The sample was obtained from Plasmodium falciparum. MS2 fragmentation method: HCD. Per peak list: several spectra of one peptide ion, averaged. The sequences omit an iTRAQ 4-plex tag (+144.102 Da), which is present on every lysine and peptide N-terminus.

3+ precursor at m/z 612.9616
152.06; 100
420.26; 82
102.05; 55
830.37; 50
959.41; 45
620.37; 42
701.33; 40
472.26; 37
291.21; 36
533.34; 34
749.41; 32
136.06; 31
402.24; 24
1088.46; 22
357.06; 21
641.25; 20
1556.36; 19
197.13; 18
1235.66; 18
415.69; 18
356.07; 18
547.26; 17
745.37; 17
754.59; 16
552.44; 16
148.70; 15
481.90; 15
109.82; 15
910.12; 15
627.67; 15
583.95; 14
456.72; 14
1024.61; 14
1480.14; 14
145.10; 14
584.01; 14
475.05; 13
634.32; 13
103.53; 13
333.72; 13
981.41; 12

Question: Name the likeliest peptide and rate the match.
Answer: NNVDNEEEESIEK (0.99)

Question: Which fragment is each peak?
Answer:
ion	m/z
y1	291.21
y2	420.26
y3	533.34
y4	620.37
y5	749.41
b3	472.26
b5	701.33
b6	830.37
b7	959.41
b8	1088.46
imm(E)	102.05

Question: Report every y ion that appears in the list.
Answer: y1, y2, y3, y4 and y5.

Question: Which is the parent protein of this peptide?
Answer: Uncharacterized protein PF07_0021 (PF07_0021, Q8IC19), residues 692 to 704.

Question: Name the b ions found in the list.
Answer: b3, b5, b6, b7 and b8.